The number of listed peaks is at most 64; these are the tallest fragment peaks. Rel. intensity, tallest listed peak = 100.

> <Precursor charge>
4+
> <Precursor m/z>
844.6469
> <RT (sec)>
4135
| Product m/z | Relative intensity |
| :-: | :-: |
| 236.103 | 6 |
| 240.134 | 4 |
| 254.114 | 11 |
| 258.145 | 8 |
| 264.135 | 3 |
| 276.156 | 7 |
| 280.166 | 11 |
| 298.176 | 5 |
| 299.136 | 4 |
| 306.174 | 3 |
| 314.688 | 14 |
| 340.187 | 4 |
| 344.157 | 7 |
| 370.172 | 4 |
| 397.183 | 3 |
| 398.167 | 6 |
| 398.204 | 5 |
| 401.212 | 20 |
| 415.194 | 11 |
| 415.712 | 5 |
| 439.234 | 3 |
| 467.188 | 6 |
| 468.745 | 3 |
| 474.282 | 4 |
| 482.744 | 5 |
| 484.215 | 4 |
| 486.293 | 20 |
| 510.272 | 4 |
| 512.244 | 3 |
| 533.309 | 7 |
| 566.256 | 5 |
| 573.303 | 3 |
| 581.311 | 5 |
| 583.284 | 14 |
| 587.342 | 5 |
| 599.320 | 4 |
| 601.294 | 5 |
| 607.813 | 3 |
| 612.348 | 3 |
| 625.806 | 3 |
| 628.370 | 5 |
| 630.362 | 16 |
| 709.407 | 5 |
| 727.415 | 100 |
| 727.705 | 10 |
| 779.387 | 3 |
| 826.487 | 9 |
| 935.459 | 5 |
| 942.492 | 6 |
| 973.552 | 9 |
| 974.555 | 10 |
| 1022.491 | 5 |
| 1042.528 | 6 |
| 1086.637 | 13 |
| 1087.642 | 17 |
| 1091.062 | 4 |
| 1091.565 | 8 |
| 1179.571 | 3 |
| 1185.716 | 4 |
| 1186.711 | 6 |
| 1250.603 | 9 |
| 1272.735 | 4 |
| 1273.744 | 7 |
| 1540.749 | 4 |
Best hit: RAFVHW(+3.99)YVGEGM(+15.99)EEGEFSEAREDLAALEK
Probability correct: 0.40
Other possibilities: none
Measured neutral mass: 3374.558 Da
Labelled peaks: 258.145 is y2-H2O, 276.156 is y2, 306.174 is b5++, 401.212 is b6++, 474.282 is b4, 482.744 is b7++

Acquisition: The digest was prepared with trypsin. Instrument and fragmentation method: Orbitrap Exploris 480, HCD.